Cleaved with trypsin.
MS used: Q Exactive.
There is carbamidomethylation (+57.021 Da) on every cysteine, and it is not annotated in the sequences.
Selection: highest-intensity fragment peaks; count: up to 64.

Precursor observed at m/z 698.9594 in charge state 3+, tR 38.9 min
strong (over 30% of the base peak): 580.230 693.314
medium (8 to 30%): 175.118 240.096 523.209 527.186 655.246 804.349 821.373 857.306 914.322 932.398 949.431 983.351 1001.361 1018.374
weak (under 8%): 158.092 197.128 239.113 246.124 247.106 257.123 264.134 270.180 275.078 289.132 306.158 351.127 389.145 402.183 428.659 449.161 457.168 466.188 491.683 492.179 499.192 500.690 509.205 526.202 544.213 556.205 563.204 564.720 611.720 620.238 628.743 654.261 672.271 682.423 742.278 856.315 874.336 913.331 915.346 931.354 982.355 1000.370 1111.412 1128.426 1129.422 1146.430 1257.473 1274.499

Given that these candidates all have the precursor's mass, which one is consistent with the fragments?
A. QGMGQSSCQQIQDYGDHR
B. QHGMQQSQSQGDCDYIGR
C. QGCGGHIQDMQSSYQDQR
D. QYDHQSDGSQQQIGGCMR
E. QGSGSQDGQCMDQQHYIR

The peptide is QYDHQSDGSQQQIGGCMR (D).

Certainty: firm, 99%
Fragment matches: 158.092 = y1-NH3; 175.118 = y1; 257.123 = QQ internal; 264.134 = a2; 275.078 = GGC internal; 289.132 = y2-NH3; 306.158 = y2; 389.145 = b3-H2O; 428.659 = b7-H2O^2; 449.161 = y3-NH3; 457.168 = b8-H2O^2; 466.188 = y3; 500.690 = b9-H2O^2; 523.209 = y4; 526.202 = b4-H2O; 527.186 = b4-NH3; 544.213 = b4; 563.204 = y5-NH3; 564.720 = b10-H2O^2; 580.230 = y5; 628.743 = b11-H2O^2; 654.261 = b5-H2O; 655.246 = b5-NH3; 672.271 = b5; 693.314 = y6; 742.278 = b6-NH3; 804.349 = y7-NH3; 821.373 = y7; 856.315 = b7-H2O; 857.306 = b7-NH3; 874.336 = b7; 913.331 = b8-H2O; 914.322 = b8-NH3; 931.354 = b8; 932.398 = y8-NH3; 949.431 = y8; 1000.370 = b9-H2O; 1001.361 = b9-NH3; 1018.374 = b9; 1128.426 = b10-H2O; 1129.422 = b10-NH3; 1146.430 = b10; 1257.473 = b11-NH3; 1274.499 = b11